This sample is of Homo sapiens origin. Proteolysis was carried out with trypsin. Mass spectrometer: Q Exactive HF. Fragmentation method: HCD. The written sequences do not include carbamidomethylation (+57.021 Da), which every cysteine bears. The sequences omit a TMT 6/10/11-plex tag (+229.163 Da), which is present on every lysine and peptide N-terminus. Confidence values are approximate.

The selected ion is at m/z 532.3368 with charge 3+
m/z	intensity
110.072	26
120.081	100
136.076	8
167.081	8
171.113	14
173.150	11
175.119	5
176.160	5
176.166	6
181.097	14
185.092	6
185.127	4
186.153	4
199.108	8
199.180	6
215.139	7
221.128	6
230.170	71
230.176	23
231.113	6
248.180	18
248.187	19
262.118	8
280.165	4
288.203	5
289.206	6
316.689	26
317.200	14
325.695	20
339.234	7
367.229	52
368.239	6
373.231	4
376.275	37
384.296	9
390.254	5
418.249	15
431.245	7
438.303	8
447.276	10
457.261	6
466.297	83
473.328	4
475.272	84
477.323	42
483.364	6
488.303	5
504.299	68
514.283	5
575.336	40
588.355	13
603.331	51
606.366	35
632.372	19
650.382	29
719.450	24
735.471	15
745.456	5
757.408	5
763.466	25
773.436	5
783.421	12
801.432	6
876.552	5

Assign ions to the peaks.
y1 376.275
y2 477.323
y3 606.366
y4 719.450
b1 367.229
b2 466.297
b4 650.382
b4++ 325.695
b5 763.466
b6 876.552
y3-H2O 588.355
b4-H2O 632.372
b4-H2O++ 316.689
b5-H2O 745.456
b5-H2O++ 373.231
a1 339.234
a2 438.303
a5 735.471
imm(H) 110.072
cleaved tag 230.170

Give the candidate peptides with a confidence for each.
HVPSLILETK
Assignment confidence: almost certain, 99%
Other contenders: -